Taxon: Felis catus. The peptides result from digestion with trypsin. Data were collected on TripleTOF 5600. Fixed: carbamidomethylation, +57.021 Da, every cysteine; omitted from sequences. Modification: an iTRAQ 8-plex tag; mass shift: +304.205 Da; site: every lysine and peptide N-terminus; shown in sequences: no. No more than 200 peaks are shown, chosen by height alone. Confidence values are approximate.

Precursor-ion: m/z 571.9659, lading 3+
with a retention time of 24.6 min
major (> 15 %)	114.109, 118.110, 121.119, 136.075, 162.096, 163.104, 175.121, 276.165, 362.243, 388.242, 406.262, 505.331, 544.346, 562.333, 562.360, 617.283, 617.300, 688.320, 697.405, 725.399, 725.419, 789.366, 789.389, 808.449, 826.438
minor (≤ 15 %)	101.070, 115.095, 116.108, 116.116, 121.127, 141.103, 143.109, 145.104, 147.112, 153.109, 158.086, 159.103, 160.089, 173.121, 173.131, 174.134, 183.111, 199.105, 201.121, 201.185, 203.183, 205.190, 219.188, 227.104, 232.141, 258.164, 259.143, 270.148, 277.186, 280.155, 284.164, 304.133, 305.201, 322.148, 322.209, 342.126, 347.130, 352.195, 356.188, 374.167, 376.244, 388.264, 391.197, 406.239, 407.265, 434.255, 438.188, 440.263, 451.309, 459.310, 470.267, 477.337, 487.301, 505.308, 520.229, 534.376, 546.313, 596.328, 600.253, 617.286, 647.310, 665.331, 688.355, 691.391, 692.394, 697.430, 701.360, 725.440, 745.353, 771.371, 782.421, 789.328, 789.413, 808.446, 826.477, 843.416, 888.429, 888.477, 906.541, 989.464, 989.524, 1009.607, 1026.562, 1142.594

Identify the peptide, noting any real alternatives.
TVGYTVTAPEDTR, 0.99

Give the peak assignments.
114.109 [reporter], 116.108 [reporter], 116.116 [reporter], 118.110 [reporter], 121.119 [reporter], 136.075 [Y immonium], 175.121 [y1], 259.143 [y2-NH3], 276.165 [y2], 374.167 [y3-NH3], 391.197 [y3], 406.262 [b1], 407.265 [b1 isotope], 477.337 [a2], 505.331 [b2], 520.229 [y4], 544.346 [b3-H2O], 562.360 [b3], 600.253 [y5-NH3], 617.286 [y5], 688.320 [y6], 725.419 [b4], 771.371 [y7-H2O], 789.366 [y7], 808.449 [b5-H2O], 826.477 [b5], 888.429 [y8], 1026.562 [b7]

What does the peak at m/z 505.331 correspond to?
Peak at m/z 505.331, assigned b2: the first 2 residues (TV), charge 1+.

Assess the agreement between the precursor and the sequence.
Theoretical m/z 571.9702; mass error -7.5 ppm.

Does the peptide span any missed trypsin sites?
No site was missed.